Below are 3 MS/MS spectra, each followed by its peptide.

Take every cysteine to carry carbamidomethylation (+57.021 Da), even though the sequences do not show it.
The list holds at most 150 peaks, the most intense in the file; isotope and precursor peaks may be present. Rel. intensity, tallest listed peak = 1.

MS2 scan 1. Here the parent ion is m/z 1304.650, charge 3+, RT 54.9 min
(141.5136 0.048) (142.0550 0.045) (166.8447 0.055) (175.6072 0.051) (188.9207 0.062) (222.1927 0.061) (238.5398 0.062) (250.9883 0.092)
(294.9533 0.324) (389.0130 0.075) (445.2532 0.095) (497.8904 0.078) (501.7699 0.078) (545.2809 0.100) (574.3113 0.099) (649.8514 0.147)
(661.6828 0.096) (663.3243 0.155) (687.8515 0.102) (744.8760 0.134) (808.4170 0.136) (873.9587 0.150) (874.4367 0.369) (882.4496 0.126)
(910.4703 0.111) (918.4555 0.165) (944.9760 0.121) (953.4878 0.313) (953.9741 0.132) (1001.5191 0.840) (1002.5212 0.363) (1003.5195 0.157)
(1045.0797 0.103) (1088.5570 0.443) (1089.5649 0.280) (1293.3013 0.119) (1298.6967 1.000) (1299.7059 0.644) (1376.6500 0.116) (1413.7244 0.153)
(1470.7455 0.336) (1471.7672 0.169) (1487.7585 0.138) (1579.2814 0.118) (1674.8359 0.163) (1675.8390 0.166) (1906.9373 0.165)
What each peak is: 1298.70 [y12], 1001.52 [y9], 1299.71 [y12 iso1], 1088.56 [y10], 1002.52 [y9 iso1], 1470.75 [y14], 953.49 [b17(2+)], 1089.56 [y10 iso1], 1675.84 [y16 iso1], 918.46 [b8-17], 1906.94 [y18], 1674.84 [y16], 1003.52 [y9 iso2], 663.32 [y6], 1413.72 [y13], 649.85 [y12(2+)], 1487.76 [b13-17], 808.42 [b14-17(2+)], 953.97 [y18(2+)], 882.45 [b15(2+)], 944.98 [b17-17(2+)], 687.85 [b12-17(2+)], 445.25 [y4]
Proposed sequence: QTIAHQQQQLTNLQMAAVTMGFGDPLSPLQSMAAQR picked at isotope +1 (confidence 85%)
Intensity explained: 70%; Protein match: Poly(U)-binding-splicing factor PUF60 (PUF60, Q9UHX1); Residues: 86-121; Residues whose order the peaks leave open: Q1-M15, T19-M20, G21-F22, P25-L26, P28-Q30, S31-M32, A33-R36

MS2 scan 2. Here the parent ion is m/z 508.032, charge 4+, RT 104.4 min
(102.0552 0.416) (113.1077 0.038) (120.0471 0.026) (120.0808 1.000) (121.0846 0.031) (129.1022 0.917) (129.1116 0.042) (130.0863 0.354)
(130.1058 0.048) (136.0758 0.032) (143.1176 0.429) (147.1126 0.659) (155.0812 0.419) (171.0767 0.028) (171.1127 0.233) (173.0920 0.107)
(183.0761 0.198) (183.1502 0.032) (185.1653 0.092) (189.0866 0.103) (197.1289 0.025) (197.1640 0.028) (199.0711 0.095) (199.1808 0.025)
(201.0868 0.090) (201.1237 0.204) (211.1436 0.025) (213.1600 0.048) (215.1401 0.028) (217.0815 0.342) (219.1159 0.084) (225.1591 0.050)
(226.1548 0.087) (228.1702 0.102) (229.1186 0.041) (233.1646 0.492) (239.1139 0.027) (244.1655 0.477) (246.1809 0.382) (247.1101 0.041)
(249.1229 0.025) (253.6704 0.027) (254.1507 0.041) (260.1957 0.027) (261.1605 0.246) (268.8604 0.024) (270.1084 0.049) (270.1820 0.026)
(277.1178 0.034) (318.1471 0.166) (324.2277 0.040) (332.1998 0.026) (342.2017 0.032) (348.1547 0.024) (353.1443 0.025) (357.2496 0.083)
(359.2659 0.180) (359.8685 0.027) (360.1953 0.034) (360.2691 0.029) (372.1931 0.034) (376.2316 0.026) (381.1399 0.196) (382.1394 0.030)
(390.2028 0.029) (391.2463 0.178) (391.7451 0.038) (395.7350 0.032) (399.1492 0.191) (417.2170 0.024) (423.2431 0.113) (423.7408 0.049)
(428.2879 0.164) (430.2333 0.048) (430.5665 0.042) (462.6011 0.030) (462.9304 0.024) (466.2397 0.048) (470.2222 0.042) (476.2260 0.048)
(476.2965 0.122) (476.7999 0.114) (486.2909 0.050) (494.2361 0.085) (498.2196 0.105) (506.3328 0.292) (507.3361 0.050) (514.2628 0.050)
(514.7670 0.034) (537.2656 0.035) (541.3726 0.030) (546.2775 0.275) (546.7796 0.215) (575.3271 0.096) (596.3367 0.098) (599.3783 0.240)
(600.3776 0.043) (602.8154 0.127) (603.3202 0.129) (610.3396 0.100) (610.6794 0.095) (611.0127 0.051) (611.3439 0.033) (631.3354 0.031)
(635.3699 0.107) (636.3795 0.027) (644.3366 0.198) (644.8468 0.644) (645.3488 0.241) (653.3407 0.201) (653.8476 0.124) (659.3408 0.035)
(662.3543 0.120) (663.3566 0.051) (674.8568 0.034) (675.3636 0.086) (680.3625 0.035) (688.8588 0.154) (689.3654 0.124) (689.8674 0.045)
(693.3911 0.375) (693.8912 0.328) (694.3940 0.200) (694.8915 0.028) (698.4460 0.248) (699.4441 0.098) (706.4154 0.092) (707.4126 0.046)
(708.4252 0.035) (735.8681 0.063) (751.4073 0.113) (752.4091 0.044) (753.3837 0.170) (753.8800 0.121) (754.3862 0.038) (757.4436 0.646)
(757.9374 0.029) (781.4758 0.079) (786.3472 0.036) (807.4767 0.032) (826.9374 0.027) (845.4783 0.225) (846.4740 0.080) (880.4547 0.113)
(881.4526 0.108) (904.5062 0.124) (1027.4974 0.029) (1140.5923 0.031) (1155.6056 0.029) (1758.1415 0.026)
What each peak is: 120.08 [imm(F)], 129.10 [y1-18], 147.11 [y1], 757.44 [y13(2+)], 233.16 [internal-FL-28], 102.06 [a1], 246.18 [y2], 693.39 [y12(2+)], 130.09 [y1-17], 217.08 [internal-SE], 693.89 [y12(2+) iso1], 506.33 [y4], 546.28 [b10-18(2+)], 261.16 [internal-FL], 546.78 [b10-18(2+) iso1], 201.12 [internal-EV-28], 653.34 [b12-18(2+)], 694.39 [y12(2+) iso2], 644.34 [b6], 183.08 [b2-18], 399.15 [b4-18], 359.27 [y3], 753.38 [b14-18(2+)], 688.86 [b13-18(2+)], 603.32 [b11-17(2+)], 602.82 [b11-18(2+)], 689.37 [b13-18(2+) iso1], 653.85 [b12-18(2+) iso1], 753.88 [b14-18(2+) iso1], 662.35 [b12(2+)], 173.09 [a2], 635.37 [y5], 498.22 [b5-18], 189.09 [internal-SE-28], 228.17 [y2-18], 610.34 [y16(3+)], 596.34 [y10(2+)], 199.07 [internal-SE-18], 610.68 [y16(3+) iso1], 706.42 [y6], 185.17 [internal-LV-28], 201.09 [b2], 226.15 [internal-KP], 611.01 [y16(3+) iso2], 507.34 [y4 iso1], 270.11 [b3-18], 213.16 [internal-LV], 130.11 [y1-18 iso1], 466.24 [internal-PPRD], 707.41 [y6 iso1], 689.87 [b13-18(2+) iso2], 229.12 [internal-EV], 754.39 [b14-18(2+) iso2], 277.12 [internal-EF], 372.19 [internal-EFL-18], 611.34 [y16(3+) iso3], 807.48 [y7], 121.08 [imm(F) iso1], 462.60 [y12(3+)], 390.20 [internal-EFL], 360.27 [y3 iso1], 215.14 [internal-IT], 694.89 [y12(2+) iso3], 253.67 [y4(2+)], 197.13 [internal-IT-18], 249.12 [internal-EF-28], 348.15 [internal-AEF]
Proposed sequence: EASEVKPPRDITAEFLVK (confidence 99%)
Intensity explained: 61%; Protein match: Lysine-specific histone demethylase 1A (KDM1A, O60341); Residues: 464-481; Residues whose order the peaks leave open: E1-A2, S3-V5, R9-I11

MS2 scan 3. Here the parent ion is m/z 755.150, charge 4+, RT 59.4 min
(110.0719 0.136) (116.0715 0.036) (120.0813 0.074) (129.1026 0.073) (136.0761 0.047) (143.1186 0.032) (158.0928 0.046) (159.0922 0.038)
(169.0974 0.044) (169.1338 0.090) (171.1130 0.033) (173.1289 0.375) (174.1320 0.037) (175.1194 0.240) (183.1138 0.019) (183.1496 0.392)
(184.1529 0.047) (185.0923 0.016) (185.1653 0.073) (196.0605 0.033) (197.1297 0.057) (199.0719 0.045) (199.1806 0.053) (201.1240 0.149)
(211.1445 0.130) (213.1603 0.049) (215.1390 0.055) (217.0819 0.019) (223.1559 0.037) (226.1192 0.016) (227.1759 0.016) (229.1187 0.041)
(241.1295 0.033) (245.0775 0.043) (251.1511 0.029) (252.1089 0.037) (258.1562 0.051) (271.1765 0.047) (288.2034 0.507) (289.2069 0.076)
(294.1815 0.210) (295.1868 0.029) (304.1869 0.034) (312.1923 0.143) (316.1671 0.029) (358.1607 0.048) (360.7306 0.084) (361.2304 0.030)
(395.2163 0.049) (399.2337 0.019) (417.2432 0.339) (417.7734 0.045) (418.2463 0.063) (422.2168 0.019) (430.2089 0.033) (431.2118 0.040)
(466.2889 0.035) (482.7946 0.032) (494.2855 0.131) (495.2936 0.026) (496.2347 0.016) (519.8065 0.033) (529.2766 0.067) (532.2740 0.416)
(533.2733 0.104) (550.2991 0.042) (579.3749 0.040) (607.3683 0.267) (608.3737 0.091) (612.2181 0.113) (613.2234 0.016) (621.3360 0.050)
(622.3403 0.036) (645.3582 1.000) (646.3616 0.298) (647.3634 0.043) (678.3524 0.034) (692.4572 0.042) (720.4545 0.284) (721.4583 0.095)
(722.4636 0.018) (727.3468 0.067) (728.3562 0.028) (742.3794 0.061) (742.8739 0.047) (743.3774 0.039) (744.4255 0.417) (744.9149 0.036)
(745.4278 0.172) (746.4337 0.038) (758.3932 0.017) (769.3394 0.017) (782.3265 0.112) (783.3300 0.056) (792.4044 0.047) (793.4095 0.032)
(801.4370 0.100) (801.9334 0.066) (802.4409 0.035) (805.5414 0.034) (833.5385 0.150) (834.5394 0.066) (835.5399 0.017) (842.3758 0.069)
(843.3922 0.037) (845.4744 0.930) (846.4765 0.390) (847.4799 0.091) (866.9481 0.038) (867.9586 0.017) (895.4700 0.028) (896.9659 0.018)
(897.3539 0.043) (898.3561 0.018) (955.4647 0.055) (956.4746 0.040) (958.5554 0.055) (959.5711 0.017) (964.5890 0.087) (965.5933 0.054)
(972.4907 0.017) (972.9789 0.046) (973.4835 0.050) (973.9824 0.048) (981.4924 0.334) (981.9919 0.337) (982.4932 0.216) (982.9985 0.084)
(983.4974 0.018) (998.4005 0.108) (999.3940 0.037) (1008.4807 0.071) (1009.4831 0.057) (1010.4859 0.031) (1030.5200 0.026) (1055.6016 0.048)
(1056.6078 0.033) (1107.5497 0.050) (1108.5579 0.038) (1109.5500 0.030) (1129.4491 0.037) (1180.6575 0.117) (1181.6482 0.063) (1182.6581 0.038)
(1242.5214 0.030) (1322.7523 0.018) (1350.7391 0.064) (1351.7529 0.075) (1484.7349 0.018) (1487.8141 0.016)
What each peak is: 645.36 [y5], 845.47 [y7], 288.20 [y2], 744.43 [y6], 532.27 [y4], 183.15 [internal-PI-28], 846.48 [y7 iso1], 173.13 [internal-TV-28], 417.24 [y3], 981.99 [b18(2+) iso1], 981.49 [b18(2+)], 646.36 [y5 iso1], 720.45 [b6], 607.37 [b5], 175.12 [y1], 982.49 [b18(2+) iso2], 294.18 [internal-PIT-18], 745.43 [y6 iso1], 833.54 [b7], 201.12 [internal-TV], 312.19 [internal-PIT], 110.07 [imm(H)], 494.29 [b4], 211.14 [internal-PI], 1180.66 [b10], 533.27 [y4 iso1], 801.44 [b14(2+)], 721.46 [b6 iso1], 847.48 [y7 iso2], 608.37 [b5 iso1], 964.59 [b8], 360.73 [b6(2+)], 983.00 [b18(2+) iso3], 289.21 [y2 iso1], 185.17 [internal-VI-28], 834.54 [b7 iso1], 801.93 [b14(2+) iso1], 418.25 [y3 iso1], 197.13 [internal-IT-18], 215.14 [internal-IT], 958.56 [y8], 965.59 [b8 iso1], 199.18 [internal-II-28], 258.16 [b2], 973.48 [b18-17(2+) iso1], 213.16 [internal-VI], 395.22 [b3], 973.98 [b18-17(2+) iso2], 1055.60 [y9], 358.16 [internal-IDE], 184.15 [internal-PI-28 iso1], 271.18 [y2-17], 972.98 [b18-17(2+)], 158.09 [y1-17], 199.07 [internal-TD-18], 245.08 [internal-DE], 647.36 [y5 iso2], 692.46 [a6], 229.12 [internal-ID], 579.37 [a5], 866.95 [b15(2+)], 746.43 [y6 iso2], 223.16 [internal-LH-28], 252.11 [internal-HN], 174.13 [internal-TV-28 iso1], 466.29 [a4], 802.44 [b14(2+) iso2], 805.54 [a7], 304.19 [b5(2+)], 171.11 [internal-GL], 1056.61 [y9 iso1], 241.13 [b2-17], 143.12 [internal-GL-28], 482.79 [b8(2+)], 361.23 [b6(2+) iso1], 251.15 [internal-LH], 295.19 [internal-PIT-18 iso1], 895.47 [b16(2+)], 495.29 [b4 iso1], 399.23 [y3-18], 422.22 [internal-GLHN], 183.11 [internal-TV-18], 217.08 [internal-TD], 722.46 [b6 iso2], 758.39 [b21(3+)], 972.49 [b18-18(2+)], 835.54 [b7 iso2], 1487.81 [b13], 496.23 [internal-LHNM], 227.18 [internal-II]
Proposed sequence: TRHVIILMTDGLHNMGGDPITVIDEIR picked at isotope +1 (confidence 90%)
Intensity explained: 81%; Protein match: Complement factor B (CFB, P00751); Residues: 380-406; Residues whose order the peaks leave open: T1-R2, T9-D10, G11-H13, G17-D18

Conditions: Material from Homo sapiens was analysed. The proteins were cleaved with trypsin. Ion dissociation was performed by HCD.